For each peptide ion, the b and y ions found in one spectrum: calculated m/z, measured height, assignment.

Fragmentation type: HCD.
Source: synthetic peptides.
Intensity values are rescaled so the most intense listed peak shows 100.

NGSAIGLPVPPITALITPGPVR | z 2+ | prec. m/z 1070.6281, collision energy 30
172.072 (3%) "b(2)"
259.104 (3%) "b(3)"
330.141 (13%) "b(4)"
443.225 (6%) "b(5)"
500.246 (18%) "b(6)"
525.314 (9%) "y(5)"
613.330 (14%) "b(7)"
626.362 (7%) "y(6)"
666.406 (33%) "y(13)^2"
710.383 (3%) "b(8)"
739.446 (3%) "y(7)"
764.466 (2%) "y(15)^2"
809.452 (6%) "b(9)"
821.009 (2%) "y(16)^2"
852.530 (2%) "y(8)"
1024.615 (4%) "y(10)"
1234.752 (4%) "y(12)"
1331.805 (65%) "y(13)"
1430.873 (3%) "y(14)"
1527.926 (100%) "y(15)"
1641.010 (3%) "y(16)"
1698.031 (11%) "y(17)"

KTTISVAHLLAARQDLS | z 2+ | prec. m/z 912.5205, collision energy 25
110.071 (6%) "immonium H"
444.282 (13%) "b(4)"
531.314 (8%) "b(5)"
618.321 (11%) "y(5)"
630.382 (17%) "b(6)"
681.914 (10%) "b(13)^2"
689.358 (12%) "y(6)"
701.419 (23%) "b(7)"
745.944 (13%) "b(14)^2"
760.395 (36%) "y(7)"
797.949 (26%) "y(15)^2"
803.457 (71%) "b(15)^2"
838.478 (23%) "b(8)"
848.473 (50%) "y(16)^2"
859.999 (100%) "b(16)^2"
873.479 (42%) "y(8)"
951.562 (20%) "b(9)"
986.563 (31%) "y(9)"
1064.646 (16%) "b(10)"
1123.622 (53%) "y(10)"
1135.683 (8%) "b(11)"
1194.659 (39%) "y(11)"
1293.727 (13%) "y(12)"
1380.759 (21%) "y(13)"

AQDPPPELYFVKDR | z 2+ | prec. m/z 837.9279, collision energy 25
175.119 (2%) "y(1)"
200.103 (2%) "b(2)"
315.130 (3%) "b(3)"
412.183 (1%) "b(4)"
418.241 (1%) "y(3)"
509.235 (1%) "b(5)"
583.814 (2%) "y(9)^2"
632.340 (5%) "y(10)^2"
664.378 (1%) "y(5)"
680.867 (100%) "y(11)^2"
738.380 (5%) "y(12)^2"
827.441 (1%) "y(6)"
1166.620 (2%) "y(9)"
1263.673 (4%) "y(10)"
1360.726 (4%) "y(11)"
1475.753 (1%) "y(12)"

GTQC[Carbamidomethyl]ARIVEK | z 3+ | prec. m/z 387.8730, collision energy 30
147.113 (100%) "y(1)"
159.076 (49%) "b(2)"
276.155 (27%) "y(2)"
322.708 (16%) "y(5)^2"
358.227 (33%) "y(6)^2"
375.224 (15%) "y(3)"
438.242 (97%) "y(7)^2"
488.308 (9%) "y(4)"
502.271 (87%) "y(8)^2"
508.253 (3%) "b(9)^2"
552.795 (2%) "y(9)^2"
644.409 (3%) "y(5)"
715.446 (19%) "y(6)"
875.477 (16%) "y(7)"

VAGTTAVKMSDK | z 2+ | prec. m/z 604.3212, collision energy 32
147.113 (46%) "y(1)"
171.113 (66%) "b(2)"
228.134 (22%) "b(3)"
262.140 (9%) "y(2)"
329.182 (11%) "b(4)"
349.172 (16%) "y(3)"
389.710 (4%) "y(7)^2"
430.230 (10%) "b(5)"
430.239 (10%) "b(9)^2"
440.234 (20%) "y(8)^2"
480.212 (28%) "y(4)"
490.758 (16%) "y(9)^2"
501.267 (23%) "b(6)"
519.268 (86%) "y(10)^2"
554.787 (100%) "y(11)^2"
608.307 (44%) "y(5)"
707.376 (42%) "y(6)"
778.413 (47%) "y(7)"
859.471 (6%) "b(9)"
879.460 (63%) "y(8)"
946.503 (2%) "b(10)"
980.508 (16%) "y(9)"
1037.530 (86%) "y(10)"
1061.530 (12%) "b(11)"
1108.567 (28%) "y(11)"

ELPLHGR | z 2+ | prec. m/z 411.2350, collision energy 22
175.119 (1%) "y(1)"
232.140 (5%) "y(2)"
241.645 (1%) "y(4)^2"
243.134 (10%) "b(2)"
290.172 (100%) "y(5)^2"
340.187 (1%) "b(3)"
346.714 (4%) "y(6)^2"
369.199 (10%) "y(3)"
453.271 (1%) "b(4)"
482.283 (5%) "y(4)"
579.336 (50%) "y(5)"
590.330 (1%) "b(5)"

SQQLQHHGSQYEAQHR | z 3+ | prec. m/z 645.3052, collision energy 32
175.119 (43%) "y(1)"
216.098 (100%) "b(2)"
344.156 (32%) "b(3)"
440.236 (9%) "y(3)"
502.239 (13%) "b(9)^2"
511.274 (42%) "y(4)"
566.268 (11%) "b(10)^2"
606.779 (35%) "y(10)^2"
640.316 (58%) "y(5)"
675.308 (26%) "y(11)^2"
712.321 (9%) "b(12)^2"
739.338 (15%) "y(12)^2"
795.880 (58%) "y(13)^2"
803.379 (44%) "y(6)"
859.909 (58%) "y(14)^2"
931.438 (11%) "y(7)"
1018.470 (14%) "y(8)"
1075.492 (65%) "y(9)"
1212.550 (30%) "y(10)"

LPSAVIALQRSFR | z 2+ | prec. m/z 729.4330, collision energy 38
175.119 (44%) "y(1)"
211.144 (18%) "b(2)"
298.176 (15%) "b(3)"
322.187 (3%) "y(2)"
369.213 (29%) "b(4)"
409.219 (11%) "y(3)"
439.254 (6%) "y(7)^2"
468.282 (28%) "b(5)"
495.796 (8%) "y(8)^2"
545.330 (5%) "y(9)^2"
565.320 (2%) "y(4)"
580.849 (10%) "y(10)^2"
581.366 (8%) "b(6)"
624.365 (8%) "y(11)^2"
652.403 (7%) "b(7)"
672.891 (100%) "y(12)^2"
693.379 (2%) "y(5)"
806.463 (10%) "y(6)"
877.500 (20%) "y(7)"
990.584 (23%) "y(8)"
1049.647 (6%) "b(10)"
1089.653 (8%) "y(9)"
1160.690 (6%) "y(10)"
1247.722 (11%) "y(11)"
1283.747 (6%) "b(12)"

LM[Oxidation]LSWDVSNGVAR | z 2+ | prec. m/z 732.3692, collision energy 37
175.119 (65%) "y(1)"
246.156 (8%) "y(2)"
261.127 (100%) "b(2)"
345.224 (2%) "y(3)"
374.211 (14%) "b(3)"
402.246 (10%) "y(4)"
461.243 (4%) "b(4)"
516.289 (10%) "y(5)"
603.321 (49%) "y(6)"
702.389 (90%) "y(7)"
817.416 (67%) "y(8)"
1003.496 (62%) "y(9)"
1090.528 (87%) "y(10)"
1203.612 (84%) "y(11)"